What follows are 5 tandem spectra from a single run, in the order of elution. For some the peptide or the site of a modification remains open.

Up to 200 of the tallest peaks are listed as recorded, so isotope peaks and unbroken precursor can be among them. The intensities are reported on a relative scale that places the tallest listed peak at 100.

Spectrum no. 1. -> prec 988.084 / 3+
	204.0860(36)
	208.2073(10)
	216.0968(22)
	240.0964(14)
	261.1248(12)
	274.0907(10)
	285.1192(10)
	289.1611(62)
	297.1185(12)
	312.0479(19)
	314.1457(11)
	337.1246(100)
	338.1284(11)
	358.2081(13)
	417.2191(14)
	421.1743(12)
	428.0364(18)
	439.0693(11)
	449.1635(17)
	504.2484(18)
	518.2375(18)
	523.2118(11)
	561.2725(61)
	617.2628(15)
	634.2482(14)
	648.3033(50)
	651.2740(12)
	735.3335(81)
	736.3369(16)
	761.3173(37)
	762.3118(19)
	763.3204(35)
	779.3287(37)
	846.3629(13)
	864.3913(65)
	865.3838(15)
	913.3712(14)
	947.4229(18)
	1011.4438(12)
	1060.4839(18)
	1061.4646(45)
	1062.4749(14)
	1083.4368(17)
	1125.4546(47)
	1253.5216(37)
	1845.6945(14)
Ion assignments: 289.1611 = y3; 417.2191 = y4; 504.2484 = y5; 561.2725 = y6; 648.3033 = y7; 735.3335 = y8; 1125.4546 = y11; 1253.5216 = y12; 216.0968 = b2; 523.2118 = b5; 651.2740 = b6; 779.3287 = b7; 846.3629 = y9-H2O; 1083.4368 = y20-NH3^2+; 285.1192 = b3-H2O; 449.1635 = b4-NH3; 634.2482 = b6-NH3; 761.3173 = b7-H2O; 261.1248 = internal-PY; 314.1457 = internal-GQQ; 617.2628 = internal-PYNNQ; 736.3369 = y8 M+1
Plausible peptides:
- QSSYGQQPYNNQGQQQNM(+15.99)ESSGSQGGR at M+1: 0.65
- QSSYGQQPYNN(+0.98)QGQQQNM(+15.99)ESSGSQGGR: 0.15
- QSSYGQQPYN(+0.98)NQGQQQNM(+15.99)ESSGSQGGR: 0.10
Precursor neutral mass: 2961.230 Da (M+1 peak)

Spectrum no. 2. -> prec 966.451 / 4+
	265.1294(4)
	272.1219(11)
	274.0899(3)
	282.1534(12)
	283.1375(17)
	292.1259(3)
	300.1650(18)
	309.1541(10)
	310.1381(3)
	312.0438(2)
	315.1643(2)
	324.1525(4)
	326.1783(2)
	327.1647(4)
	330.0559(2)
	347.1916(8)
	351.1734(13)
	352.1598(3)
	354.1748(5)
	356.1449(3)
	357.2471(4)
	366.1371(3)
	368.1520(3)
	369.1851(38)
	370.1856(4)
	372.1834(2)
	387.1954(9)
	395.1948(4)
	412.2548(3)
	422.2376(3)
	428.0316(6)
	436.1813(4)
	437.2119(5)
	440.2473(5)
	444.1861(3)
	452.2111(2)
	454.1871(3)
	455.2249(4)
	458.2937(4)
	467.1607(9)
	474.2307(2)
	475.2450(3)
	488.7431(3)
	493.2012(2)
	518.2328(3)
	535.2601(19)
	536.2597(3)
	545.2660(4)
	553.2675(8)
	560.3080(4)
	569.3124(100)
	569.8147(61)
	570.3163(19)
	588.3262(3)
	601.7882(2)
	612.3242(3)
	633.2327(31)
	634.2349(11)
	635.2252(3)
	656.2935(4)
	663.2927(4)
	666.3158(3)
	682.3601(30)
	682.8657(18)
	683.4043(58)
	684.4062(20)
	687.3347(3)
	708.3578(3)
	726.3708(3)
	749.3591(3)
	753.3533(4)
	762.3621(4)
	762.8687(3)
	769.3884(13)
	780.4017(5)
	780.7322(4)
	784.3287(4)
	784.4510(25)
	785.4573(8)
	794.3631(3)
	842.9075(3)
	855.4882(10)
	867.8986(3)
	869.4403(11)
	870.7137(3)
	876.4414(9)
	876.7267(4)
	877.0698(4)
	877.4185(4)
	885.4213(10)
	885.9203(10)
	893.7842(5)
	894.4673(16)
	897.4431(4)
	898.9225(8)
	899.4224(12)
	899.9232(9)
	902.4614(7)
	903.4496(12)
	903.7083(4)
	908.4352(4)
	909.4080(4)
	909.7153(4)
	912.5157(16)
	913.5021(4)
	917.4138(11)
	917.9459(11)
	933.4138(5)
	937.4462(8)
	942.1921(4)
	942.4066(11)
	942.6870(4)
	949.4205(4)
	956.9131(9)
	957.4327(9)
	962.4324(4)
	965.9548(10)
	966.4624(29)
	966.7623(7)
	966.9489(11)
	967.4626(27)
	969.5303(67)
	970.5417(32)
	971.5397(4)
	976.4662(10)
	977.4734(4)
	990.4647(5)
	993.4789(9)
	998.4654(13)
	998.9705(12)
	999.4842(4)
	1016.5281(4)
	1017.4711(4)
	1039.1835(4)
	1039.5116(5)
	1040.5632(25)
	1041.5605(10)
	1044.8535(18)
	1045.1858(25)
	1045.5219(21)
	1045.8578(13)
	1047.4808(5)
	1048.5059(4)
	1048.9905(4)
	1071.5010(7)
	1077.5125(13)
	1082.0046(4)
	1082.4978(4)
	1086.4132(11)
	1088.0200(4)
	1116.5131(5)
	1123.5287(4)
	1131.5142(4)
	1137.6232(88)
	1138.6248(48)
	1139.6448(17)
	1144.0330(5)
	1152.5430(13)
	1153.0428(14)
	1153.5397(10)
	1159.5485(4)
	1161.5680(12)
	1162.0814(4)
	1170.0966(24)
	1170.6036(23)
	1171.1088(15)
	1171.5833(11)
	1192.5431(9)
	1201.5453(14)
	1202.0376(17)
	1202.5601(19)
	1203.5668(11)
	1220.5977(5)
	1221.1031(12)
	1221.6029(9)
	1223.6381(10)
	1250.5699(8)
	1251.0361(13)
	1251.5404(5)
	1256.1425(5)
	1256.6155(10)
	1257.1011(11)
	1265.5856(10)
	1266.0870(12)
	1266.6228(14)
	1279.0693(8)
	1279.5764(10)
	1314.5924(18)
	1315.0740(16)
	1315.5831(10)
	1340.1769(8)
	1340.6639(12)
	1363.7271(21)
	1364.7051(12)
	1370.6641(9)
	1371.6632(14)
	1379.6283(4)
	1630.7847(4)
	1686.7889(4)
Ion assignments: 357.2471 = y3; 458.2937 = y4; 683.4043 = y7; 784.4510 = y8; 855.4882 = y9; 912.5157 = y10; 969.5303 = y11; 1040.5632 = y12; 1137.6232 = y13; 569.3124 = y13^2+; 1363.7271 = y15; 682.3601 = y15^2+; 1170.0966 = y23^2+; 780.4017 = y23^3+; 300.1650 = b3; 387.1954 = b4; 560.3080 = y13-H2O^2+; 1371.6632 = y27-NH3^2+; 282.1534 = b3-H2O; 283.1375 = b3-NH3; 369.1851 = b4-H2O; 553.2675 = b6-H2O; 1086.4132 = b11-H2O; 1201.5453 = b23-H3PO4^2+; 1314.5924 = b25-H3PO4^2+; 272.1219 = internal-SPS; 310.1381 = internal-PPD; 324.1525 = internal-PEP; 327.1647 = internal-GATP; 352.1598 = internal-VN(+0.98)H; 354.1748 = internal-PAGGA; 356.1449 = internal-EPE; 440.2473 = internal-PGATL; 452.2111 = internal-PEPAG; 455.2249 = internal-PAGGAT; 493.2012 = internal-HEPE; 370.1856 = b4-H2O M+1; 569.8147 = y13^2+ M+1; 570.3163 = y13^2+ M+2; 682.8657 = y15^2+ M+1; 684.4062 = y7 M+1; 780.7322 = y23^3+ M+1; 785.4573 = y8 M+1; 970.5417 = y11 M+1; 971.5397 = y11 M+2; 1041.5605 = y12 M+1; 1138.6248 = y13 M+1; 1170.6036 = y23^2+ M+1; 1171.1088 = y23^2+ M+2; 1202.0376 = b23-H3PO4^2+ M+1
Plausible peptides:
- GNKSPSPPDGS(+79.97)PAAT(+79.97)PEIRVN(+0.98)HEPEPAGGATPGATLPK: 0.30
- GNKS(+79.97)PSPPDGS(+79.97)PAATPEIRVNHEPEPAGGATPGATLPK at M+1: 0.20
- GNKSPS(+79.97)PPDGS(+79.97)PAATPEIRVNHEPEPAGGATPGATLPK at M+1: 0.20
- GNKS(+79.97)PS(+79.97)PPDGSPAATPEIRVNHEPEPAGGATPGATLPK at M+1: 0.05
Precursor neutral mass: 3861.775 Da

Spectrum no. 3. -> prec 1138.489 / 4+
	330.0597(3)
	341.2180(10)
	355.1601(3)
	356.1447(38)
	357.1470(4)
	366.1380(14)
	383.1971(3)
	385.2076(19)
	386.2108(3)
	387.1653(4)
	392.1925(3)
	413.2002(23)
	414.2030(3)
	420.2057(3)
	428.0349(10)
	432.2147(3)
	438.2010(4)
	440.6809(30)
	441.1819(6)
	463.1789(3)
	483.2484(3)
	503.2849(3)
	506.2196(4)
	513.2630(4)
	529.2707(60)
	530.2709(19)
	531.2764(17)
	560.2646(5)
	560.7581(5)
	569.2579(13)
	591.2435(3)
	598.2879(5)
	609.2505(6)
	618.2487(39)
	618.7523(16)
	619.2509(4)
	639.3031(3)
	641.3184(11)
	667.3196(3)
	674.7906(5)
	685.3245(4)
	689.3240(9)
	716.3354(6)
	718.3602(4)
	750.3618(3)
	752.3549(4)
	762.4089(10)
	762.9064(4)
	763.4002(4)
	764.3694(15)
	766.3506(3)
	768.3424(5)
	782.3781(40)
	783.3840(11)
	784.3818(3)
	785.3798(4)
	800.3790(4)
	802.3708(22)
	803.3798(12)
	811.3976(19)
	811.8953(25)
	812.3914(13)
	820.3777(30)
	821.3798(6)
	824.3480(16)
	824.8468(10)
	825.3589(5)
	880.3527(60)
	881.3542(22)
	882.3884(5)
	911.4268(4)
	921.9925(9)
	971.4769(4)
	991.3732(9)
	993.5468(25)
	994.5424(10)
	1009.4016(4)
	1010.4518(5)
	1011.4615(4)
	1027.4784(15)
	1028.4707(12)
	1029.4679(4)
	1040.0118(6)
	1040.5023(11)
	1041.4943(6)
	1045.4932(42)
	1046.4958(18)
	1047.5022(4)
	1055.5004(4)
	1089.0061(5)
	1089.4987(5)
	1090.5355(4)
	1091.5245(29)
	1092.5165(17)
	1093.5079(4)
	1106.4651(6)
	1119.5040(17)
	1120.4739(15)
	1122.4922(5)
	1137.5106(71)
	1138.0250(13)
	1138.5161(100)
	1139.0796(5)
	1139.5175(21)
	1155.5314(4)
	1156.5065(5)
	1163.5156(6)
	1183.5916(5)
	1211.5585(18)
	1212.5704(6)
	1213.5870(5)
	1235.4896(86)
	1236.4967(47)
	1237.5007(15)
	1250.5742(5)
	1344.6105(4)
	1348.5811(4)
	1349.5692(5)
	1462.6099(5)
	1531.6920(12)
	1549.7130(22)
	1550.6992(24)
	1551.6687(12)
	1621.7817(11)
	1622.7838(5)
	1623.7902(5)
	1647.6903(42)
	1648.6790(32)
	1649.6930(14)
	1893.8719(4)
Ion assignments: 432.2147 = y3; 529.2707 = y4; 880.3527 = y7; 440.6809 = y7^2+; 1009.4016 = y8; 1235.4896 = y10; 618.2487 = y10^2+; 1348.5811 = y11; 674.7906 = y11^2+; 1647.6903 = y14; 824.3480 = y14^2+; 506.2196 = b4; 820.3777 = b7; 1045.4932 = b9; 1120.4739 = b20^2+; 598.2879 = y5-H3PO4; 685.3245 = y6-H3PO4; 782.3781 = y7-H3PO4; 911.4268 = y8-H3PO4; 991.3732 = y8-H2O; 569.2579 = y10-H3PO4^2+; 609.2505 = y10-H2O^2+; 1549.7130 = y14-H3PO4; 387.1653 = b3-H2O; 802.3708 = b7-H2O; 1027.4784 = b9-H2O; 1211.5585 = b11-H3PO4; 355.1601 = internal-EPQ; 356.1447 = internal-PEE; 413.2002 = internal-PSDL; 463.1789 = internal-YPSD; 357.1470 = internal-PEE M+1; 414.2030 = internal-PSDL M+1; 441.1819 = y7^2+ M+1; 530.2709 = y4 M+1; 618.7523 = y10^2+ M+1; 619.2509 = y10^2+ M+2; 783.3840 = y7-H3PO4 M+1; 784.3818 = y7-H3PO4 M+2; 803.3798 = b7-H2O M+1; 821.3798 = b7 M+1; 824.8468 = y14^2+ M+1; 881.3542 = y7 M+1; 1046.4958 = b9 M+1; 1047.5022 = b9 M+2; 1212.5704 = b11-H3PO4 M+1; 1236.4967 = y10 M+1; 1237.5007 = y10 M+2
Plausible peptides:
- EFQTGKEPQPS(+79.97)PPAQETGYSTLAQSYPSDLPEEPSS(+79.97)PQER at M+1: 0.50
- EFQTGKEPQPSPPAQETGYS(+79.97)TLAQSYPSDLPEEPSS(+79.97)PQER at M+1: 0.10
- EFQTGKEPQPSPPAQET(+79.97)GYSTLAQSYPSDLPEEPSS(+79.97)PQER at M+1: 0.10
Precursor neutral mass: 4549.927 Da (M+1 peak)

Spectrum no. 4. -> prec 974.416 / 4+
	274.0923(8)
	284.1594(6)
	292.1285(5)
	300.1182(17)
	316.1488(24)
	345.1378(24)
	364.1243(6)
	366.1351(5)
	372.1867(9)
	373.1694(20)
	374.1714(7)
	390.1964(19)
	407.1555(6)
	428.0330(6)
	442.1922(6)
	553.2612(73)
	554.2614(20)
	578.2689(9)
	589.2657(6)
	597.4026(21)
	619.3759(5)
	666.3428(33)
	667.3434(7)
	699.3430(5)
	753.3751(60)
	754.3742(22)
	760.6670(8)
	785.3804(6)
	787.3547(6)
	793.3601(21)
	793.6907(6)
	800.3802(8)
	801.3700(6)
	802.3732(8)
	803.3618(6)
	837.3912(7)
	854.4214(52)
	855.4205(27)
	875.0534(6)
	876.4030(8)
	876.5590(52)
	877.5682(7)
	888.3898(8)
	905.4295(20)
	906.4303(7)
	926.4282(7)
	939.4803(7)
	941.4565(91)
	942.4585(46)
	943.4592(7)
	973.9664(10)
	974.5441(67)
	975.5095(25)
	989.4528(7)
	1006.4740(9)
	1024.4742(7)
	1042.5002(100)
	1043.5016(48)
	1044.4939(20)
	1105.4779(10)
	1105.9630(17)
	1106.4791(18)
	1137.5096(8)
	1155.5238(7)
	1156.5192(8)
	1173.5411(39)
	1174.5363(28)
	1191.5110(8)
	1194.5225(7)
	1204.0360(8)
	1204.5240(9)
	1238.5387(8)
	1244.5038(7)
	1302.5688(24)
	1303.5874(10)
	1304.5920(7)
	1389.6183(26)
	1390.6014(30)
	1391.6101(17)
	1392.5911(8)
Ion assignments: 390.1964 = y3; 553.2612 = y4; 666.3428 = y5; 753.3751 = y6; 854.4214 = y7; 941.4565 = y8; 1042.5002 = y9; 1173.5411 = y10; 1302.5688 = y11; 1389.6183 = y12; 793.3601 = y14^2+; 345.1378 = b4; 442.1922 = b5; 589.2657 = b6; 1191.5110 = b11; 372.1867 = y3-H2O; 373.1694 = y3-NH3; 837.3912 = y7-NH3; 1155.5238 = y10-H2O; 1156.5192 = y10-NH3; 578.2689 = y10-H2O^2+; 1238.5387 = y22-H3PO4^2+; 802.3732 = b15-H3PO4^2+; 1105.4779 = b20-H3PO4^2+; 284.1594 = internal-PVS; 292.1285 = internal-YQ; 316.1488 = internal-VSE; 364.1243 = internal-VS(+79.97)P; 374.1714 = internal-PFE; 407.1555 = internal-YQD; 554.2614 = y4 M+1; 667.3434 = y5 M+1; 754.3742 = y6 M+1; 855.4205 = y7 M+1; 942.4585 = y8 M+1; 943.4592 = y8 M+2; 1043.5016 = y9 M+1; 1174.5363 = y10 M+1
Plausible peptides:
- GAESPFEEKSEKQSS(+79.97)PDQVS(+79.97)PVSEMTSTSLYQDK at M+2: 0.60
- GAESPFEEKSEKQS(+79.97)SPDQVS(+79.97)PVSEMTSTSLYQDK at M+2: 0.15
- GAESPFEEKSEKQS(+79.97)S(+79.97)PDQVSPVSEMTSTSLYQDK at M+2: 0.15
Precursor neutral mass: 3893.635 Da (M+2 peak)

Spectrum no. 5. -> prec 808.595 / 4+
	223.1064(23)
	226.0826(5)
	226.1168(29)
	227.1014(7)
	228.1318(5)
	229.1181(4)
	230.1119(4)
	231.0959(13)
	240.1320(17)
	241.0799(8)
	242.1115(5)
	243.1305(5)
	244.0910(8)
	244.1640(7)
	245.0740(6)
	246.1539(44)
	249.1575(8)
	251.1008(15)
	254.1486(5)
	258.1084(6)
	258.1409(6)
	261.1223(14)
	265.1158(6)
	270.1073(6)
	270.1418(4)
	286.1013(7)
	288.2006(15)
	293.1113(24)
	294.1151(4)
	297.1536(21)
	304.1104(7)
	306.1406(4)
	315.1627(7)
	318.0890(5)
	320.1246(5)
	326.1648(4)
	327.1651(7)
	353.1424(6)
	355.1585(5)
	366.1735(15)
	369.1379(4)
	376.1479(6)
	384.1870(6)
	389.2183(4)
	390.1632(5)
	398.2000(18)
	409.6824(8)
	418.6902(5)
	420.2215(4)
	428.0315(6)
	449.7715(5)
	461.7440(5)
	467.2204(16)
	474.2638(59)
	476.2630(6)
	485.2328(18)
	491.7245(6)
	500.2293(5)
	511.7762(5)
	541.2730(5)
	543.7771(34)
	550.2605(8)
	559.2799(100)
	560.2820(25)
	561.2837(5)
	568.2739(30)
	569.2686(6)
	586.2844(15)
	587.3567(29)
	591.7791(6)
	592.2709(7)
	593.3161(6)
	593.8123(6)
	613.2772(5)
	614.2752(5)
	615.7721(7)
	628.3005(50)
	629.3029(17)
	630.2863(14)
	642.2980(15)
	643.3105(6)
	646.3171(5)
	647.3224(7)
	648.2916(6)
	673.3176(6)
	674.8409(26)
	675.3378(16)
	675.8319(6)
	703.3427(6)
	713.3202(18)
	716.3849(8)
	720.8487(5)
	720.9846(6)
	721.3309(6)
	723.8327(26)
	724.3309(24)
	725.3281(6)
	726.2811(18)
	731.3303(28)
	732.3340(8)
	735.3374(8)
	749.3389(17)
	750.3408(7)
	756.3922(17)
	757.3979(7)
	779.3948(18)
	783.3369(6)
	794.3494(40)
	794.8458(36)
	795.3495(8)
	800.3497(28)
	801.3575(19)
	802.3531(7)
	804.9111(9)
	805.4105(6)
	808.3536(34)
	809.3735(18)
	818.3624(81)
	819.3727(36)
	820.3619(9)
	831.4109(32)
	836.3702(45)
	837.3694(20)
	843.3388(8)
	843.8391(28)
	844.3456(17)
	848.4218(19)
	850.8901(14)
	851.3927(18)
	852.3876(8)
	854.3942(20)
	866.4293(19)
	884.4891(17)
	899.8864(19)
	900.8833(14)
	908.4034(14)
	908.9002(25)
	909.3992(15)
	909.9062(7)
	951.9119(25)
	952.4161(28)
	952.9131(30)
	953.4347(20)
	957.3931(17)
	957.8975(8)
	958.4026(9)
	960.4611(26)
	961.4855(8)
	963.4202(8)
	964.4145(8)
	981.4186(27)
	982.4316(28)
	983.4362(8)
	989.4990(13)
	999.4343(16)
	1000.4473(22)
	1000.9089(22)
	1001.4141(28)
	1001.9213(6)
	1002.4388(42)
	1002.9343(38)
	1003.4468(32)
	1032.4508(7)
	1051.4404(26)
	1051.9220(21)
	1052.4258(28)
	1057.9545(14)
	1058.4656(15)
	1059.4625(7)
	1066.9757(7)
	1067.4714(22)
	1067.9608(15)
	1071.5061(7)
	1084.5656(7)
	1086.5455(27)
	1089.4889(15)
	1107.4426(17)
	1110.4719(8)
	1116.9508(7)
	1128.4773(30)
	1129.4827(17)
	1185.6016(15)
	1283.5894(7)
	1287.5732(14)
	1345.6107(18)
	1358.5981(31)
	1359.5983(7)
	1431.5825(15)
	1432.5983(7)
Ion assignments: 246.1539 = y2; 559.2799 = y5; 726.2811 = y6; 591.7791 = y10^2+; 1283.5894 = y11; 642.2980 = y11^2+; 723.8327 = y12^2+; 1051.9220 = y17^2+; 327.1651 = b3; 398.2000 = b4; 485.2328 = b5; 586.2844 = b6; 749.3389 = b7; 836.3702 = b8; 999.4343 = b9; 1128.4773 = b10; 223.1064 = y4-NH3^2+; 541.2730 = y5-H2O; 628.3005 = y6-H3PO4; 756.3922 = y7-H3PO4; 418.6902 = y7-H2O^2+; 884.4891 = y8-H3PO4; 1084.5656 = y10-H3PO4; 1185.6016 = y11-H3PO4; 593.3161 = y11-H3PO4^2+; 674.8409 = y12-H3PO4^2+; 851.3927 = y14-H2O^2+; 908.9002 = y15-H2O^2+; 1107.4426 = y18-H2O^2+; 467.2204 = b5-H2O; 568.2739 = b6-H2O; 731.3303 = b7-H2O; 818.3624 = b8-H2O; 981.4186 = b9-H2O; 1110.4719 = b10-H2O; 226.1168 = internal-PQ; 229.1181 = internal-DL; 231.0959 = internal-ET; 240.1320 = internal-EK-H2O; 251.1008 = internal-YS; 258.1409 = internal-EK; 265.1158 = internal-TY; 293.1113 = internal-YE; 297.1536 = internal-PQA; 384.1870 = internal-PQAS; 648.2916 = internal-PQASTY; 294.1151 = internal-YE M+1; 560.2820 = y5 M+1; 561.2837 = y5 M+2; 593.8123 = y11-H3PO4^2+ M+1; 629.3029 = y6-H3PO4 M+1; 675.3378 = y12-H3PO4^2+ M+1; 724.3309 = y12^2+ M+1; 732.3340 = b7-H2O M+1; 750.3408 = b7 M+1; 757.3979 = y7-H3PO4 M+1; 819.3727 = b8-H2O M+1; 837.3694 = b8 M+1; 909.3992 = y15-H2O^2+ M+1; 909.9062 = y15-H2O^2+ M+2; 1052.4258 = y17^2+ M+1; 1129.4827 = b10 M+1
Plausible peptides:
- TPQASTYSYETS(+79.97)DLC(+57.02)YTAEKKS(+79.97)PSEAR at M+1: 0.80
- TPQASTYSYET(+79.97)SDLC(+57.02)YTAEKKS(+79.97)PSEAR at M+1: 0.15
Precursor neutral mass: 3230.351 Da (M+1 peak)

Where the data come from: Species listed for the study: Macaca mulatta and Rattus norvegicus. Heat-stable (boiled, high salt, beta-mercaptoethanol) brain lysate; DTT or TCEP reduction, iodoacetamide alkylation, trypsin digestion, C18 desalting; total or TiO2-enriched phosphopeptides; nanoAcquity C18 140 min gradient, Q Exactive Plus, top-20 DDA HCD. Experimental condition: material: dorsolateral prefrontal cortex; time: 15.5 years of age; age group: young; extract: heat-stable fraction, TiO2 phosphopeptide enrichment. Digestion of the proteins employed trypsin.